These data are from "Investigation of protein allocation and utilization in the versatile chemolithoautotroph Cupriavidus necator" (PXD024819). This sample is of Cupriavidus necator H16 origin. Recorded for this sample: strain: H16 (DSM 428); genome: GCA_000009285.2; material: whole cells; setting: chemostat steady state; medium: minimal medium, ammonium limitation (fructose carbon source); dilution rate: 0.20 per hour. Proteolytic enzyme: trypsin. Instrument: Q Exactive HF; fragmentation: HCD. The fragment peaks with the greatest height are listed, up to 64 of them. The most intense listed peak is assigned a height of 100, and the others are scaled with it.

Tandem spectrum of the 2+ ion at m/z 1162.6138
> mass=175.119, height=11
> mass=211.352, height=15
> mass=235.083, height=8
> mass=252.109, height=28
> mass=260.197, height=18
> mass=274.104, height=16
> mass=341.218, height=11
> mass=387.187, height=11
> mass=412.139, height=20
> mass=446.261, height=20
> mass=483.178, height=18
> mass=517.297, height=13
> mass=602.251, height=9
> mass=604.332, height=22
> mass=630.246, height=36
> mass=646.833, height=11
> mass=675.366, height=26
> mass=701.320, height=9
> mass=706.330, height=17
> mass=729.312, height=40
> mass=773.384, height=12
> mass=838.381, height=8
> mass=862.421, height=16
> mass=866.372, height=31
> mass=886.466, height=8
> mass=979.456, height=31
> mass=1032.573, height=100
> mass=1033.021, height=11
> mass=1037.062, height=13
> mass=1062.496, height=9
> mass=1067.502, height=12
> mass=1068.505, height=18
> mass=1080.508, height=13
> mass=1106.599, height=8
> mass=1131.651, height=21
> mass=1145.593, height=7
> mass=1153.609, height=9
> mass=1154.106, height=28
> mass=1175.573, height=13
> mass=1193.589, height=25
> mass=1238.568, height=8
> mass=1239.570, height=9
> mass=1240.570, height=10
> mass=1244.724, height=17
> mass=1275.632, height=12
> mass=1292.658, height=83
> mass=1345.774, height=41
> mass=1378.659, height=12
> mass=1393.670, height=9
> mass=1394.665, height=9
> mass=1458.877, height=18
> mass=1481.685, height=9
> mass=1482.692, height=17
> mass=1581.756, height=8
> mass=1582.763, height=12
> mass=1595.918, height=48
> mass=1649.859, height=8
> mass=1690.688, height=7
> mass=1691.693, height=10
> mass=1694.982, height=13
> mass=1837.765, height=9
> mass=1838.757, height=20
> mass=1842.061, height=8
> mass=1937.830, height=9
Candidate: NHC[Carbamidomethyl]AFVHLTLVPFIASAGELK
Confidence: 0.99
Modifications: carbamidomethylation on C3
Molecular formula: C107H166N28O28S
Calculated mass: 2323.2147 Da
Mass error: -0.7 ppm
Intensity explained: 71%
Organism: Cupriavidus necator
Interpreted peaks: y10 at 1032.573, b11 at 1292.658, y15 at 1595.918, y13 at 1345.774, b6 at 729.312, b5 at 630.246, b7 at 866.372, b8 at 979.456, precursor-NH3(2+) at 1154.106, b2 at 252.109, y7 at 675.366, b10 at 1193.589, y6 at 604.332, y11 at 1131.651, b3 at 412.139, y4 at 446.261, b4 at 483.178, y2 at 260.197, y12 at 1244.724, y19(2+) at 1037.062, y16 at 1694.982, y5 at 517.297, b10-H2O at 1175.573, b9 at 1080.508, b11-NH3 at 1275.632, b19(2+) at 1033.021, b11(2+) at 646.833, precursor-H2O(2+) at 1153.609, b9-H2O at 1062.496, a5 at 602.251, a6 at 701.320, b14 at 1649.859, a7 at 838.381, b2-NH3 at 235.083, y17 at 1842.061